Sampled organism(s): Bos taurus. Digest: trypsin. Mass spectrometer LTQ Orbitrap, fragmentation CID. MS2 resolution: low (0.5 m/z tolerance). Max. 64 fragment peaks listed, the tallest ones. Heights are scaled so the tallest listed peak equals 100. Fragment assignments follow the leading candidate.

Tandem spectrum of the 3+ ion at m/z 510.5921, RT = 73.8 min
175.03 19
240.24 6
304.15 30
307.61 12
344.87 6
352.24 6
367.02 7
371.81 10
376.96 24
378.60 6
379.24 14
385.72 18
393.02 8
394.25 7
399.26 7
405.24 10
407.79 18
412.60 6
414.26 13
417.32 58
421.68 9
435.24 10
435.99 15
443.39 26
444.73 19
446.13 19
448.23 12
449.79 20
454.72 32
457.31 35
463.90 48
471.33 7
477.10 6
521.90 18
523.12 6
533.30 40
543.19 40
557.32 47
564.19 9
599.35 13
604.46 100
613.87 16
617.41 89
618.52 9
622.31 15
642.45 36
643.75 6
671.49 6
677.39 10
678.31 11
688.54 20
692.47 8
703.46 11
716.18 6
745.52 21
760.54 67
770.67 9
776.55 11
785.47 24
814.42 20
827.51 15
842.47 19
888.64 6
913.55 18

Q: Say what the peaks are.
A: 175.03 is y1, 304.15 is y2, 417.32 is y3, 617.41 is y5, 643.75 is y11(2+), 379.24 is b7(2+), 913.55 is b8, 457.31 is b8(2+), 521.90 is b9(2+), 613.87 is b11(2+), 678.31 is b12(2+), 399.26 is y3-18, 471.33 is y4-17, 599.35 is y5-18, 448.23 is b8-18(2+), 557.32 is b5 or b10(2+), 618.52 is y5+i

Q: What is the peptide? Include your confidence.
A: EDQLAAEREALER, 98%

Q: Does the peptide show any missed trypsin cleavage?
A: After R8; 1 in total.

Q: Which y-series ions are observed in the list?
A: y1, y2, y3, y5 and y11.

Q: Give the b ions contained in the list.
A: b7, b8, b9, b11 and b12.

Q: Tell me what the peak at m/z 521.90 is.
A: m/z 521.90 is due to b9(2+), that is, the first 9 residues (EDQLAAERE), charge 2+.